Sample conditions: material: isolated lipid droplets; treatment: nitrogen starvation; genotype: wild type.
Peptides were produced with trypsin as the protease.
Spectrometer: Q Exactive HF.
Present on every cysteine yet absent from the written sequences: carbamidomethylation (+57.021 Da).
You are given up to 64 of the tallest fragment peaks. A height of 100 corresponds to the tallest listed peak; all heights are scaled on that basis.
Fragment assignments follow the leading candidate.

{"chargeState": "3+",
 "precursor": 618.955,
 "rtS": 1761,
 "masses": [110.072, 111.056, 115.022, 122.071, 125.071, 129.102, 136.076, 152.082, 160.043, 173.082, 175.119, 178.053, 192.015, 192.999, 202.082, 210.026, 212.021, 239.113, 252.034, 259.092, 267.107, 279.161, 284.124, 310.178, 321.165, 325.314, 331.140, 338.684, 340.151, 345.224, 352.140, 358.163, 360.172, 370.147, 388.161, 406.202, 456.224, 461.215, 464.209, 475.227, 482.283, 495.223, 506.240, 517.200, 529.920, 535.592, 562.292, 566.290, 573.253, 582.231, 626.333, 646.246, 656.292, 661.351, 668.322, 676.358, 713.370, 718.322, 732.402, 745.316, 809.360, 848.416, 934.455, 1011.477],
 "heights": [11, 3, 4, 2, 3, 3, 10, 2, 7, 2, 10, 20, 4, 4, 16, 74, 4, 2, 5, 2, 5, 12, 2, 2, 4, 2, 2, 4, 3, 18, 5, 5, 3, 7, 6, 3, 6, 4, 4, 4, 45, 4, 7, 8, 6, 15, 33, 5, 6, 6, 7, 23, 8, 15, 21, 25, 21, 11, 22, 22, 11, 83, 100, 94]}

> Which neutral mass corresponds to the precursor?
M = (m/z − 1.00728) × 3 = 1853.843 Da.

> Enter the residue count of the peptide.
16 residues in total.

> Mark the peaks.
y9+	1011.477
y8+	848.416
y4+	482.283
y6+	676.358
b5+	646.246
b6+	745.316
y3+	345.224
y14+++	535.592
imm. H	110.072
imm. Y	136.076
y1+	175.119
b4+	517.200
b3-H2O+	370.147
y9++	506.240
b3+	388.161
int(EEV)	358.163
int(HE)	267.107
b8-H2O++	495.223
y6++	338.684
a3+	360.172
int(EEV-H2O)	340.151
int(EE)	259.092
int(HE-CO)	239.113
y5++	310.178

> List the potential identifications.
YSHEEVVYGDGHHGLR
Chance of being right: 99%